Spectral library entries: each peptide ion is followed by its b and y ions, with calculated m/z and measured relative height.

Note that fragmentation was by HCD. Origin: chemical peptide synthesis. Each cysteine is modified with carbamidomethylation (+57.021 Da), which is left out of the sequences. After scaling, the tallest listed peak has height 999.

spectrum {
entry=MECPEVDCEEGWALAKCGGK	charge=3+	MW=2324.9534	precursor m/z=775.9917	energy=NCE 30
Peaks
  147.113 70 y1
  204.134 20 y2
  261.090 370 b2
  261.156 70 y3
  367.205 30 y7++
  402.723 50 y8++
  421.121 450 b3
  421.186 180 y4
  495.763 30 y9++
  524.274 50 y10++
  549.281 140 y5
  620.318 210 y6
  733.403 120 y7
  790.845 230 y14++
  804.440 210 y8
  840.379 160 y15++
  904.901 120 y16++
  953.427 999 y17++
  990.519 40 y9
  1033.442 250 y18++
  1047.540 120 y10
  1097.964 30 y19++
  1176.583 60 y11
  1465.656 50 y13
  1580.683 30 y14
}

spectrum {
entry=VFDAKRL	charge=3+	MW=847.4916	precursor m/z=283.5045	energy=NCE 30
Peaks
  132.102 10 y1
  208.653 30 y3++
  244.171 420 y4++
  247.144 20 b2
  288.203 250 y2
  301.685 210 y5++
  375.219 70 y6++
  416.298 470 y3
  487.335 949 y4
  602.362 999 y5
}

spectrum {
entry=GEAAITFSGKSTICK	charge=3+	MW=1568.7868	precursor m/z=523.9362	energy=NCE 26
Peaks
  147.113 30 y1
  187.071 300 b2
  258.108 140 b3
  307.143 30 y2
  329.146 50 b4
  440.731 20 y8++
  442.230 10 b5
  514.266 90 y9++
  521.275 10 y4
  525.267 10 b11++
  564.790 360 y10++
  608.307 30 y5
  621.332 380 y11++
  656.850 440 y12++
  692.369 999 y13++
  712.348 60 b14++
  736.402 20 y6
  793.424 30 y7
  880.456 60 y8
  1027.524 40 y9
  1128.572 30 y10
}

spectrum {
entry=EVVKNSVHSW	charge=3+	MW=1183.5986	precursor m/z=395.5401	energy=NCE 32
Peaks
  205.097 609 y1
  215.098 40 y3++
  229.118 60 b2
  292.129 799 y2
  308.148 60 y5++
  365.169 50 y6++
  429.188 999 y3
  478.751 150 y8++
  490.762 40 b9++
  528.257 150 y4
  615.289 340 y5
  729.331 669 y6
  857.426 180 y7
}